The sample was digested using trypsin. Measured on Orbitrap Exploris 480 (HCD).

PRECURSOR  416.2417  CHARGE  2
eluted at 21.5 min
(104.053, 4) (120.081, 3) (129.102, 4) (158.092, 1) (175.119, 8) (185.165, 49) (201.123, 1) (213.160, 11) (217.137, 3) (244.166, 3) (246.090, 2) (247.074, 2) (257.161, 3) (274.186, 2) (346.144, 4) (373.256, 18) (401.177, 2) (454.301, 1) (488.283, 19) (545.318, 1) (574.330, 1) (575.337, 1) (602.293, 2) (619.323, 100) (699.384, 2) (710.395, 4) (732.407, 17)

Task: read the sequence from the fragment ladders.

Precursor m/z 416.2417 at 2+ works out to 830.469 Da neutral mass.

The y ladder begins at 19.018 (water plus a proton) and is read from the C-terminus:
y1 175.119: +156.101 = R
y2 274.186: +99.067 = V
y3 373.256: +99.070 = V
y4 488.283: +115.027 = D
y5 619.323: +131.040 = M
y6 732.407: +113.084 = L/I
Step from the last y ion to MH+: 99.07 = V

So the match is VIMDVVR, and its mass works out to 830.468 Da. The masses do not tell L from I, so that choice is not read from the ladders.

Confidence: very strong
Ions assigned:
  104.053 immonium M
  158.092 y1-NH3
  175.119 y1
  185.165 a2
  213.160 b2
  247.074 int(MD)
  257.161 y2-NH3
  274.186 y2
  346.144 int(MDV)
  373.256 y3
  488.283 y4
  602.293 y5-NH3
  619.323 y5
  732.407 y6